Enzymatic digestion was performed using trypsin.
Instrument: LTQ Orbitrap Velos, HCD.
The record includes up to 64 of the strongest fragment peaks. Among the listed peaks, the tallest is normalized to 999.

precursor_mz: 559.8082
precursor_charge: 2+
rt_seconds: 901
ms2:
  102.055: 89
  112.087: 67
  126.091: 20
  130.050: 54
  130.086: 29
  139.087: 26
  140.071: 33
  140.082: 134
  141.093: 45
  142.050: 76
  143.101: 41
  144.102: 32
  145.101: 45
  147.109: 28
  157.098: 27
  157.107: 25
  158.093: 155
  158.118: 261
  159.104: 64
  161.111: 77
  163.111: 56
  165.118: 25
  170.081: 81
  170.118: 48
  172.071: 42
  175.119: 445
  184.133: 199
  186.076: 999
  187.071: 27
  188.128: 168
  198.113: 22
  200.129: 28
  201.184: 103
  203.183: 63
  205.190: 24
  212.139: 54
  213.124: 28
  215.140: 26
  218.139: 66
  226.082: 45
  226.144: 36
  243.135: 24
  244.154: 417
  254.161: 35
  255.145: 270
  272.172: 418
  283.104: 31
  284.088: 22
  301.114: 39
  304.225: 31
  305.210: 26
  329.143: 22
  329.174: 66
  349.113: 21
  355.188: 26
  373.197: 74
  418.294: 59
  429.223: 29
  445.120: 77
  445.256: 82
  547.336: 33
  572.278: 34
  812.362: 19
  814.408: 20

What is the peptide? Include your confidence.
1) (itraq8)-LENGEPR 0.99

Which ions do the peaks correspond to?
102.06	imm E
112.09	imm R-NH3
157.11	y1-H2O
158.09	y1-NH3
175.12	y1
254.16	y2-H2O
255.15	y2-NH3
272.17	y2
283.10	int(ENG-H2O)
301.11	int(ENG)
305.21	whole tag
418.29	b1
547.34	b2
572.28	y5

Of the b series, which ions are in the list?
b1 and b2.

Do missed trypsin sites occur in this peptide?
Missed cleavages: none.

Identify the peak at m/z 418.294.
The peak at m/z 418.294 comes from b1, that is, the first residue (L), charge 1+.

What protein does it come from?
Receptor-type tyrosine-protein phosphatase F (Ptprf, Q64604, Rattus norvegicus), residues 751 to 757 (not unique: other genes encoding it, 1).